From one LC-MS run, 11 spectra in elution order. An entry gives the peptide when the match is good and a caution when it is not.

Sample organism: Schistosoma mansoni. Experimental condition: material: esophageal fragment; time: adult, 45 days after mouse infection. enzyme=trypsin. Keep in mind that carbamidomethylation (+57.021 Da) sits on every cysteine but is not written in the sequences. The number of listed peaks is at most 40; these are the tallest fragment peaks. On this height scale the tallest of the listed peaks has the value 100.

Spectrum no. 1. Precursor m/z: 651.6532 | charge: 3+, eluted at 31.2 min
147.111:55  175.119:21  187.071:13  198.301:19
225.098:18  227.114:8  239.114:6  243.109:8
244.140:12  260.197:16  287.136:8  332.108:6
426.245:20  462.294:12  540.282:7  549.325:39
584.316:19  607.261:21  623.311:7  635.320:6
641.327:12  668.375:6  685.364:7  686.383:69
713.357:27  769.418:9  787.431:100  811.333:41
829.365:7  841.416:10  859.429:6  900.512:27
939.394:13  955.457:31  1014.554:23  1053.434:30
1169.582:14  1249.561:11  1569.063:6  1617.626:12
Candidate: SRS[Phospho]LTGEQNLTHSTTLK (probable)
Interpreted peaks:
147.11: y1
187.07: internal-GE
225.10: internal-HS
227.11: b2-NH3
239.11: internal-TH
243.11: internal-QN
244.14: b2
260.20: y2
426.25: b4-H3PO4
462.29: y4
549.33: y5
584.32: b6-H3PO4
607.26: b5-H2O
668.38: y6-H2O
686.38: y6
713.36: b7-H3PO4
769.42: y7-H2O
787.43: y7
811.33: b7
841.42: b8-H3PO4
900.51: y8
939.39: b8
955.46: b9-H3PO4
1014.55: y9
1053.43: b9
1169.58: b11-H3PO4
1249.56: b11-H2O

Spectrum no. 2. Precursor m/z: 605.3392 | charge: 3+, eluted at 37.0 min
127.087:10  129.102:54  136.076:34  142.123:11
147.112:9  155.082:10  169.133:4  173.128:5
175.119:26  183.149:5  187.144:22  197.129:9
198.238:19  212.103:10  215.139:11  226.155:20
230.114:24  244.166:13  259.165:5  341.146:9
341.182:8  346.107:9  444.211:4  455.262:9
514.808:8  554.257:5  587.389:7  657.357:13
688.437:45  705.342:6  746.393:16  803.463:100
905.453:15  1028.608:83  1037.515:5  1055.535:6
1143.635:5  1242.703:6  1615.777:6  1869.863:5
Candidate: LTQTQVDPKN[Deamidated]TTVIVR (confident)
Protein: 14 kDa fatty acid-binding protein (P29498)
Interpreted peaks:
175.12: y1
187.14: a2
197.13: b2-H2O
212.10: internal-TQ-H2O
215.14: b2
226.16: internal-PK
230.11: internal-TQ
341.18: internal-DPK
444.21: internal-TQVD
514.81: y9(2+)
587.39: y5
688.44: y6
803.46: y7
1028.61: y9
1143.64: y10
1242.70: y11

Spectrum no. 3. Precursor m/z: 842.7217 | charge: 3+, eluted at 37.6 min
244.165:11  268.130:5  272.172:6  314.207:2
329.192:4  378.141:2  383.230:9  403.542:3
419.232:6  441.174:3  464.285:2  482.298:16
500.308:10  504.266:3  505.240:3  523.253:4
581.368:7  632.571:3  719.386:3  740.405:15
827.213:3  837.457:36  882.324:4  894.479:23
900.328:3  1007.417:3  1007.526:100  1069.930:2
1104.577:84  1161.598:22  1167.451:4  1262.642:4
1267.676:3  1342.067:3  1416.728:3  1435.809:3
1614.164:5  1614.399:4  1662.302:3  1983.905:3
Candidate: GPNGDEGESGPP[Oxidation]GPTGPP[Oxidation]GPP[Oxidation]GLQGPR (likely)
Interpreted peaks:
268.13: internal-GPP[Oxidation]
272.17: y2
329.19: y3
419.23: y8(2+)
441.17: b5
504.27: y10(2+)
523.25: internal-PP[Oxidation]GPTG
740.41: y7
837.46: y8
882.32: b10-H2O
894.48: y9
900.33: b10
1007.53: y10
1104.58: y11
1161.60: y12
1167.45: b13
1262.64: y13
1416.73: y15

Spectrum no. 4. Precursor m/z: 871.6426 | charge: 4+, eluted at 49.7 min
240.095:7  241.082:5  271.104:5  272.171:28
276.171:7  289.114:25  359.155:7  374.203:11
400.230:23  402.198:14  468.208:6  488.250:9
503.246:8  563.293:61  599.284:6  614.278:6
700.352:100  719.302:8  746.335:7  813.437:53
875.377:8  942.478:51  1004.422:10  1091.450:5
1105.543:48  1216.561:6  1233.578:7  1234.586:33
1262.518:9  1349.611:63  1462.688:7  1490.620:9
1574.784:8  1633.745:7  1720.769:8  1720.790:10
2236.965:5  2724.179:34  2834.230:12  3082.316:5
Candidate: SSNLTEQPDFKEEEESGNLDECEIHYQPR via the M+3 peak (probable)
Protein: Erythrocyte membrane protein, putative (A0A5K4F7L8)
Interpreted peaks:
271.10: b3-H2O
272.17: y2
276.17: internal-FK
289.11: b3
359.16: internal-TEQ
374.20: a4
400.23: y3
402.20: b4
488.25: internal-PDFK
503.25: b5
563.29: y4
614.28: b6-H2O
700.35: y5
746.34: internal-PDFKEE
813.44: y6
875.38: y21(3+)
942.48: y7

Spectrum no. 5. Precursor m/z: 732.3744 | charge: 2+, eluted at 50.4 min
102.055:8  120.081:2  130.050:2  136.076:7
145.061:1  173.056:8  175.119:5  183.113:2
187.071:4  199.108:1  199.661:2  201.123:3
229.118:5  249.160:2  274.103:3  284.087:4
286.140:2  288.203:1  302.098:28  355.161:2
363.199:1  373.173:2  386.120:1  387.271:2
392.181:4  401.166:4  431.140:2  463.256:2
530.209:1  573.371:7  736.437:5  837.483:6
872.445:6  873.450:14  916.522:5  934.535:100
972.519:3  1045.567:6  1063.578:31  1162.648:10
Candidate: N[Deamidated]GEVEPTYSVVIR (confident)
Interpreted peaks:
102.06: Imm-E
136.08: Imm-Y
145.06: a2
173.06: b2
175.12: y1
187.07: internal-GE
199.11: internal-PT
201.12: internal-EV-CO
229.12: internal-EV
274.10: a3
284.09: b3-H2O
286.14: internal-GEV
288.20: y2
302.10: b3
373.17: a4
387.27: y3
401.17: b4
530.21: b5
573.37: y5
736.44: y6
837.48: y7
916.52: y8-H2O
934.54: y8
1045.57: y9-H2O
1063.58: y9
1162.65: y10

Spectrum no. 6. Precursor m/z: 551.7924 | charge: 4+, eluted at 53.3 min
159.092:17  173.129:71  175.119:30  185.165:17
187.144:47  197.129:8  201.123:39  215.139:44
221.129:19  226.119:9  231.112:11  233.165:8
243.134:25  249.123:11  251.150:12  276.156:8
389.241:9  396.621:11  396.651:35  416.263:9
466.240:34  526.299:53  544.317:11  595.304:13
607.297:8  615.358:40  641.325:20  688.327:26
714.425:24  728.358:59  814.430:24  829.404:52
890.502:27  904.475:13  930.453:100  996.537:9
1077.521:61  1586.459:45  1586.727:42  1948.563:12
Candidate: IEDKLNTLSLFTTSN[Deamidated]HIEK (confident)
Protein: serine--tRNA ligase (G4VIZ9)
Interpreted peaks:
173.13: internal-LS-CO
201.12: internal-LS
215.14: a2
221.13: internal-FT-CO
231.11: internal-FT-H2O
243.13: b2
249.12: internal-FT
251.15: internal-HI
276.16: y2
389.24: y3
526.30: y4
641.33: y5
728.36: y6
814.43: b7
829.40: y7
930.45: y8
996.54: b9-H2O
1077.52: y9

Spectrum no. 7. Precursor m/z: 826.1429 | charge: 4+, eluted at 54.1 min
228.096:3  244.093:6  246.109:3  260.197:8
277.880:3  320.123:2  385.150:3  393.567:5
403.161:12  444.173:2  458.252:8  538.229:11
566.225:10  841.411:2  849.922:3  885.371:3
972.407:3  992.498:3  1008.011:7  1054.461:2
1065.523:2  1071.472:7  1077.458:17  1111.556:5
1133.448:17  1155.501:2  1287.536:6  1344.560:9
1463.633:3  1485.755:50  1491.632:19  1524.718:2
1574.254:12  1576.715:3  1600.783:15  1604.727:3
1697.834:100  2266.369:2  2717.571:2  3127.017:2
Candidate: SGTSETGQHSVTN[Deamidated]GFIPDGSNVESNLARPWR (probable)
Interpreted peaks:
228.10: b3-H2O
246.11: b3
320.12: internal-N[Deamidated]GF
444.17: b5-H2O
458.25: y3
885.37: b9
972.41: b10
1008.01: y18(2+)
1065.52: y19(2+)
1071.47: b11
1111.56: y9-NH3
1155.50: b12-NH3
1287.54: b13
1344.56: b14
1463.63: a15
1485.76: y13
1491.63: b15
1600.78: y14
1604.73: b16
1697.83: y15

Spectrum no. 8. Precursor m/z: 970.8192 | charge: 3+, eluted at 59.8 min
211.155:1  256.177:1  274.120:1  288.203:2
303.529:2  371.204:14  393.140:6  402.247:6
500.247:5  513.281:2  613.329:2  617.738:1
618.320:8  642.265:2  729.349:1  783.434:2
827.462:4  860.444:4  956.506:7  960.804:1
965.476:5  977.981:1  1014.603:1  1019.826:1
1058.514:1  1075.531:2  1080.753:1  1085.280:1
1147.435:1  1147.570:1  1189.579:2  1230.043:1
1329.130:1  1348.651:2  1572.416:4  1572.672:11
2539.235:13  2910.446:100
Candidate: VRDEIRMTVAAYQTLYESSVAFGM[Oxidation]R via the M+1 peak (unlikely); else VRDEIRM[Oxidation]TVAAYQTLYESSVAFGMR via the M+1 peak (unlikely)
The fragments leave the site open.
Interpreted peaks, taking the likeliest candidate:
256.18: b2
371.20: b3
500.25: b4
613.33: b5
2539.24: y22

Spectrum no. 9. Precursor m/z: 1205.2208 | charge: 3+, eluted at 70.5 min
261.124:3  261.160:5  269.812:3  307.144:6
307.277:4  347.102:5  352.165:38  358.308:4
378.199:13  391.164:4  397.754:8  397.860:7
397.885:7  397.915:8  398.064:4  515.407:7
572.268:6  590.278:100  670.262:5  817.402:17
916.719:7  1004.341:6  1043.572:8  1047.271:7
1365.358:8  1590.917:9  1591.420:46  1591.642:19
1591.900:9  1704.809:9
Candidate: GFFICDAPYESACLATGHESPCVLINIPDGSSK via the M+1 peak (possible)
Interpreted peaks:
261.12: internal-PY
261.16: internal-FI
347.10: internal-CDA
352.17: b3
378.20: y4
572.27: y6-H2O
590.28: y6
817.40: y8
1043.57: y10

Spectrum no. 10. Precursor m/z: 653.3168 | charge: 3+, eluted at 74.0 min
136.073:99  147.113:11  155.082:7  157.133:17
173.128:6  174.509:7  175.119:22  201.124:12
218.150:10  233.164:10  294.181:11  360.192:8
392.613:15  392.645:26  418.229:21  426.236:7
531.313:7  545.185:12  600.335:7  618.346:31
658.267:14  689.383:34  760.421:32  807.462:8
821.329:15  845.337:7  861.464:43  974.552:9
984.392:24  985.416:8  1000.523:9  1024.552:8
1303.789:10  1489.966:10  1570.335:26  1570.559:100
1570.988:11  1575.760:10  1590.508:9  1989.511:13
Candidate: N[Deamidated]GQEDIYYLTAASIAEAK (probable)
Interpreted peaks:
147.11: y1
201.12: y2-NH3
218.15: y2
418.23: y4
531.31: y5
545.19: b5
600.34: y6-H2O
618.35: y6
658.27: b6
689.38: y7
760.42: y8
821.33: b7
861.46: y9
974.55: y10
984.39: b8

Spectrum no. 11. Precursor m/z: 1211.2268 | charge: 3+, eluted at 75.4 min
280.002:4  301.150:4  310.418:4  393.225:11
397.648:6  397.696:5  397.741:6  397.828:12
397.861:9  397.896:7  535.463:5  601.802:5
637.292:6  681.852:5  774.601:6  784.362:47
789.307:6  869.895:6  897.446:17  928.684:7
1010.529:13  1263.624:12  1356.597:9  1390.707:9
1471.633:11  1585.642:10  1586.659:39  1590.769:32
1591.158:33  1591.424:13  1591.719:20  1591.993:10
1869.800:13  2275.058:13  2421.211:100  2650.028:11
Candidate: LDDGINDNKTYLVSNVGGGIDDDDDLIFEDFAR via the M+1 peak (unlikely); else LDDGIN[Deamidated]DNKTYLVSNVGGGIDDDDDLIFEDFAR (unlikely); else LDDGINDN[Deamidated]KTYLVSNVGGGIDDDDDLIFEDFAR (unlikely); else LDDGINDNKTYLVSN[Deamidated]VGGGIDDDDDLIFEDFAR (unlikely)
The extra dalton could be deamidation or an isotope peak.
Interpreted peaks, taking the likeliest candidate:
301.15: internal-VSN
393.23: y3
637.29: y5
784.36: y6
897.45: y7
1010.53: y8
1869.80: y17